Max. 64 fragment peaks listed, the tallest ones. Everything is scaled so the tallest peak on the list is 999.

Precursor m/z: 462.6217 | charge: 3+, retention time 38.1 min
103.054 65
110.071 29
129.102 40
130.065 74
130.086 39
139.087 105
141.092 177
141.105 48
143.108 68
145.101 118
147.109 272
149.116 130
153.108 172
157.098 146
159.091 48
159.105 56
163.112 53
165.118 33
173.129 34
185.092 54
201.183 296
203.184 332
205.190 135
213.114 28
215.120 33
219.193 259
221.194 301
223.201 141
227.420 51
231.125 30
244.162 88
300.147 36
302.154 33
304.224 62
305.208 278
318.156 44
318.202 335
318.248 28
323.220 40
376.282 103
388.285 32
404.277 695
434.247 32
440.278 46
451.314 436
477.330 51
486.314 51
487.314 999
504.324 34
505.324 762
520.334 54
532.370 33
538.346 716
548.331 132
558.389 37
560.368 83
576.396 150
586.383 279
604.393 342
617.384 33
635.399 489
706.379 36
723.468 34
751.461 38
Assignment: [+304.2054]-VTVFPSK[+304.2054]
Confidence: 0.99
PTMs: an iTRAQ 8-plex tag on the N-terminus and an iTRAQ 8-plex tag on K7
Formula: C51[13C]14H108N14[15N]2O16
Calculated monoisotopic mass: 1384.8540 Da
Mass error: -7.7 ppm
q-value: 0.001
Measured neutral mass: 1384.843 Da
Assignments: y1 = 451.314, y2 = 538.346, y3 = 635.399, y3²⁺ = 318.202, b1 = 404.277, b2 = 505.324, b3 = 604.393, b4 = 751.461, y2-H2O = 520.334, y3-H2O = 617.384, b2-H2O = 487.314, b3-H2O = 586.383, a1 = 376.282, a2 = 477.330, a3 = 576.396, a4 = 723.468, int. PS-CO = 157.098, int. PS = 185.092, tag ion = 305.208

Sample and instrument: The sample derives from Capra hircus. Conditions of this sample: strain: Anhui white goat; material: ovary; itraq mix: prepubertal and pubertal ovaries. Proteins were proteolysed with trypsin. MS/MS acquired on Q Exactive HF.